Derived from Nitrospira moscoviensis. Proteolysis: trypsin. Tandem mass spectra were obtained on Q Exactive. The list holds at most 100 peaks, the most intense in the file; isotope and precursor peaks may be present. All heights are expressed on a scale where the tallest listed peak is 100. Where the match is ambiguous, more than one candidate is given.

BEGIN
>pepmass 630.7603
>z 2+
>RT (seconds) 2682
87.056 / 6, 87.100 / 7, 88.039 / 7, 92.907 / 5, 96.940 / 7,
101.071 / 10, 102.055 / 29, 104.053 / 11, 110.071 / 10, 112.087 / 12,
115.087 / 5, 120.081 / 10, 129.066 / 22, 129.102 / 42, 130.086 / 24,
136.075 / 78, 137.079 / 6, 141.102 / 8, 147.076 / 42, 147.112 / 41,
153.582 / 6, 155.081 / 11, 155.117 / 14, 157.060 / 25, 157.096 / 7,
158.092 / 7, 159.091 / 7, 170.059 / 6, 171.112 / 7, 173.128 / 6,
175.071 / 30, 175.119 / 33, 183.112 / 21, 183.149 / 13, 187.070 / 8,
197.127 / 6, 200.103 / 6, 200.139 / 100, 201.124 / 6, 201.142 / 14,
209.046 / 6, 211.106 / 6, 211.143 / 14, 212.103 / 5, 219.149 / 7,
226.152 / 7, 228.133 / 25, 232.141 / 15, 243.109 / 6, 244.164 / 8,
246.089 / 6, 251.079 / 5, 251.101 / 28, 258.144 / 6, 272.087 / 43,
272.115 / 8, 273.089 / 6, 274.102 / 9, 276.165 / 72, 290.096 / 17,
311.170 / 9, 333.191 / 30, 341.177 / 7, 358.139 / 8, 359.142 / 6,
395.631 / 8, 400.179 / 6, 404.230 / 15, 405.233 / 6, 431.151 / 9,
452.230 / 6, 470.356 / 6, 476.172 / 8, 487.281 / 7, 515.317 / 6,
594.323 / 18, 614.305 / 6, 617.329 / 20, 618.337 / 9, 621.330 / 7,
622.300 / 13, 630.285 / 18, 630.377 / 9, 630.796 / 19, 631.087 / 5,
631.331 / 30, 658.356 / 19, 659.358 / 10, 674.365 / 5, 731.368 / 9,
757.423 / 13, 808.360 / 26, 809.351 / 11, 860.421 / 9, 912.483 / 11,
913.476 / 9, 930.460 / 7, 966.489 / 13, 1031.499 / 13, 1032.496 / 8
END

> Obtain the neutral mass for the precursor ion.
The calculation (m/z − 1.00728) × 2 returns 1259.506 Da.

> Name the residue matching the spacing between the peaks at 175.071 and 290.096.
The match is aspartate (D): gap 115.025, residue mass 115.027.

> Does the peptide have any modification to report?
Nope.

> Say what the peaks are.
147.112 [y1+]; 333.191 [y2+]; 404.230 [y3+]; 622.300 [y5+]; 808.360 [y7+]; 175.071 [b2+]; 290.096 [b3+]; 129.102 [y1-H2O+]; 130.086 [y1-NH3+]; 157.060 [b2-H2O+]; 272.087 [b3-H2O+]; 147.076 [a2+]; 274.102 [int GES]; 88.039 [Imm-D]; 102.055 [Imm-E]; 104.053 [Imm-M]; 136.075 [Imm-Y]; 159.091 [Imm-W]; 137.079 [Imm-Y isotope]; 273.089 [b3-H2O+ isotope]; 405.233 [y3+ isotope]

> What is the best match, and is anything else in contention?
#1 SSDYGESMAWK (confidence 99%)

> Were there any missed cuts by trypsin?
None present.

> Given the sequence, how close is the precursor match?
The computed m/z is 630.7637; the error is therefore -5.4 ppm.

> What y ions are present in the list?
y1, y2, y3, y5 and y7.